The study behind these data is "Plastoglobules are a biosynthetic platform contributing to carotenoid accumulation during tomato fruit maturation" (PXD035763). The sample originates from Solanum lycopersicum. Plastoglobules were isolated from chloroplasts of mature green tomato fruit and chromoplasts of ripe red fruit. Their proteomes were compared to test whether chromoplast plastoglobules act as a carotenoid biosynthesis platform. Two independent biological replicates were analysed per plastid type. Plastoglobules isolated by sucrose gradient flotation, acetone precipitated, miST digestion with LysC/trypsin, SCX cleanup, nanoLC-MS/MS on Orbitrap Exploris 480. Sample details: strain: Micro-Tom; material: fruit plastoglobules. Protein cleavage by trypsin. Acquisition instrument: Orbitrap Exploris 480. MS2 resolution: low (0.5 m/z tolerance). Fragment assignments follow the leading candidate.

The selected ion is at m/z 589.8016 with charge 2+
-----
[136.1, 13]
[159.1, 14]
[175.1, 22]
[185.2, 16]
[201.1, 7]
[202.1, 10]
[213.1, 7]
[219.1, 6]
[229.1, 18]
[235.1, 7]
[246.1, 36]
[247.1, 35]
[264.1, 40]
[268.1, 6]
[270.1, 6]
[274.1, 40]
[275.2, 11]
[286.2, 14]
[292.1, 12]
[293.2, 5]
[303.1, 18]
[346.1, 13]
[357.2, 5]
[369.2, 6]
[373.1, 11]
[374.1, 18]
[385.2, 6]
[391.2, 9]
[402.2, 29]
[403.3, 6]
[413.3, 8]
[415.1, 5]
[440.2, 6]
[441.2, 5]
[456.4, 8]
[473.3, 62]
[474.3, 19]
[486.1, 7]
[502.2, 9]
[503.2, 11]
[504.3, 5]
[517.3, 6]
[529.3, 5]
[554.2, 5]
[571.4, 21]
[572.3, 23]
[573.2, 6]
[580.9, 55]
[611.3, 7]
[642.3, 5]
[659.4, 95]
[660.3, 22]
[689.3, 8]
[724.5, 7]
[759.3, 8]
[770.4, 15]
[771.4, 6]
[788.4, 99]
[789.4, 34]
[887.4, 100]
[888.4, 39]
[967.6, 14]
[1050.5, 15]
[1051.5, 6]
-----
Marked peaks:
- 175.1: y_1 +R
- 303.1: y_2 +Q
- 402.2: y_3 +V
- 473.3: y_4 +A
- 659.4: y_5 +W
- 788.4: y_6 +E
- 887.4: y_7 +V
- 1050.5: y_8 +Y
- 292.1: b_2 +QY
- 391.2: b_3 +V
- 286.2: y_2-NH3
- 385.2: y_3-NH3
- 642.3: y_5-NH3
- 770.4: y_6-H2O
- 274.1: b_2-H2O
- 373.1: b_3-H2O
- 374.1: b_3-NH3
- 502.2: b_4-H2O
- 503.2: b_4-NH3
- 689.3: b_5-NH3
- 759.3: b_6-H2O
- 264.1: a_2
- 580.9: p-H2O++
- 136.1: imm. Y
- 159.1: imm. W
- 403.3: y_3 isotope
- 474.3: y_4 isotope
- 660.3: y_5 isotope
- 789.4: y_6 isotope
- 888.4: y_7 isotope
- 1051.5: y_8 isotope
Peptide call: QYVEWAVQR (confident, 99%)
Modifications: none; Molecular formula: C54H79N15O15; Monoisotopic mass: 1177.5880 Da; Cleavages seen: 8 of 8